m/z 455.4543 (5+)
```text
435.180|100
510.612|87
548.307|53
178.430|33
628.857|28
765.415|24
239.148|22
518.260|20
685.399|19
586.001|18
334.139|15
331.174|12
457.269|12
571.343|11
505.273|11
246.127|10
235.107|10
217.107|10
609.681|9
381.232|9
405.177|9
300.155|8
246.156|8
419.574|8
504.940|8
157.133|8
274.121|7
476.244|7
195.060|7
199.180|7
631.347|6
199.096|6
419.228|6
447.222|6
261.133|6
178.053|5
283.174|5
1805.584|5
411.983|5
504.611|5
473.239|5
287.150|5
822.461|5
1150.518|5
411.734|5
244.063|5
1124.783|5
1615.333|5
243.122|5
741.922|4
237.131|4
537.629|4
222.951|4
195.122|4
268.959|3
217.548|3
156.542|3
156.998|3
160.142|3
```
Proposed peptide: LADFALLC[Carbamidomethyl]LDGKRKPVTEAR
Confidence: 99%
PTMs: carbamidomethylation on C8
Precursor error: -0.5 ppm
Order not shown by the fragments: L1-D3, G11-V16, T17-E18, A19-R20
Marked peaks:
157.133 → a2
246.127 → int(LC[Carbamidomethyl]-CO)
246.156 → y2
274.121 → int(LC[Carbamidomethyl])
300.155 → b3
334.139 → int(ADF)
381.232 → y10 3+
405.177 → int(ADFA)
419.228 → a4
419.574 → y11 3+
447.222 → b4
457.269 → y12 3+
476.244 → y4
510.612 → y13 3+
518.260 → b5
548.307 → y14 3+
571.343 → y10 2+
586.001 → y15 3+
609.681 → y16 3+
628.857 → y11 2+
631.347 → b6
685.399 → y12 2+
765.415 → y13 2+

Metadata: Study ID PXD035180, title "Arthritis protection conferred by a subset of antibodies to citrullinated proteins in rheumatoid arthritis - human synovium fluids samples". The origin of the sample is Homo sapiens. Synovial fluid from rheumatoid arthritis patients was subjected to immunoprecipitation with monoclonal anti-citrullinated protein antibodies (E4, L2, and the non-citrulline-binding mutant E4m) to identify captured proteins. Experimental condition: material: synovial fluid, immunoprecipitated; clinical group: rheumatoid arthritis. Enzyme used for proteolysis: trypsin. Fragmentation by HCD; spectra measured on Orbitrap Fusion Lumos.